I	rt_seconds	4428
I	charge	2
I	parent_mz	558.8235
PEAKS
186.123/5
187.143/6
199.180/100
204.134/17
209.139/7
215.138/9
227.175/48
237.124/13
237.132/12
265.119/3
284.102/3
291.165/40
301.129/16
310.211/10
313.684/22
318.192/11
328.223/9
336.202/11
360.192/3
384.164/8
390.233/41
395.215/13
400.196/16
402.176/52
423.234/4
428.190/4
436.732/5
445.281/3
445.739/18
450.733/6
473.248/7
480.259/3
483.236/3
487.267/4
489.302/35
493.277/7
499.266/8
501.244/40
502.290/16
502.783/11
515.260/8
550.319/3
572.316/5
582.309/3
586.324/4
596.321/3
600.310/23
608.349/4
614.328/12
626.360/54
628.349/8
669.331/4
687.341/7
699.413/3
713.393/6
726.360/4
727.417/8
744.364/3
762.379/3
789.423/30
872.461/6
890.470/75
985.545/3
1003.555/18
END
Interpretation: ILTYHVVSGK (firm, 99%)
Modified residues: none | Intensity explained: 84% | Neutral mass: 1115.632 Da
Matched peaks: 186.12 (y2-H2O+); 187.14 (int LT-CO); 199.18 (a2+); 204.13 (y2+); 209.14 (int HV-CO); 215.14 (int LT); 227.18 (b2+); 237.12 (int TY-CO); 237.13 (int HV); 265.12 (int TY); 291.17 (y3+); 301.13 (int YH); 310.21 (b3-H2O+); 313.68 (y6++); 328.22 (b3+); 336.20 (int HVV); 384.16 (int TYH-H2O); 390.23 (y4+); 395.22 (y7++); 400.20 (int YHV); 402.18 (int TYH); 423.23 (int HVVS); 436.73 (y8-H2O++); 445.74 (y8++); 489.30 (y5+); 493.28 (y9-H2O++); 499.27 (int YHVV); 501.24 (int TYHV); 515.26 (int LTYH); 608.35 (y6-H2O+); 626.36 (y6+); 628.35 (b5+); 699.41 (a6+); 727.42 (b6+); 789.42 (y7+); 872.46 (y8-H2O+); 890.47 (y8+); 985.55 (y9-H2O+); 1003.56 (y9+)

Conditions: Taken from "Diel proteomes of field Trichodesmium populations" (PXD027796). Proteins were digested with trypsin. Analysis was carried out on Q Exactive HF.